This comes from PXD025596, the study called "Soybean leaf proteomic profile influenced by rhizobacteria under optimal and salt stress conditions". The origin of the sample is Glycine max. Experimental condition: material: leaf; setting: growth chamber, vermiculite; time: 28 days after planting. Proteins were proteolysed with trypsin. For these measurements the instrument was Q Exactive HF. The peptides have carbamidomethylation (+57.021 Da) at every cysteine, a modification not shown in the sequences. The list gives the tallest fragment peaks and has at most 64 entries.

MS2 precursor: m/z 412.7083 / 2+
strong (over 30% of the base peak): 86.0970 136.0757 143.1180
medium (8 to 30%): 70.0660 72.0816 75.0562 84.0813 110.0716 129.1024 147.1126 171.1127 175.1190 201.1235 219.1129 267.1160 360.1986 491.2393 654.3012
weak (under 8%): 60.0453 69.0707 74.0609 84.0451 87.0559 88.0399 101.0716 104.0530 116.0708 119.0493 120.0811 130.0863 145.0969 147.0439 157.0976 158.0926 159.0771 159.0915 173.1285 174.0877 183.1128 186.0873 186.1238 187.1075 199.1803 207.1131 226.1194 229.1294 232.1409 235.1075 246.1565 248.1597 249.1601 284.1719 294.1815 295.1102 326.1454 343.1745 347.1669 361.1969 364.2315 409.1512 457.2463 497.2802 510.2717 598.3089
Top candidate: GIYMNAR (prob. 98%)
Modified residues: none
Calculated mass: 823.4011 Da
Precursor mass error: +1.2 ppm
Bond coverage: 5 of 6
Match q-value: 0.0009
Fragment assignments:
m/z 175.1190: y1 +R
m/z 246.1565: y2 +A
m/z 360.1986: y3 +N
m/z 491.2393: y4 +M
m/z 654.3012: y5 +Y
m/z 171.1127: b2 +GI
m/z 158.0926: y1-NH3
m/z 229.1294: y2-NH3
m/z 343.1745: y3-NH3
m/z 143.1180: a2
m/z 186.0873: internal-NA
m/z 267.1160: internal-YM-CO
m/z 295.1102: internal-YM
m/z 409.1512: internal-YMN
m/z 86.0970: Imm-L/I
m/z 87.0559: Imm-N
m/z 104.0530: Imm-M
m/z 136.0757: Imm-Y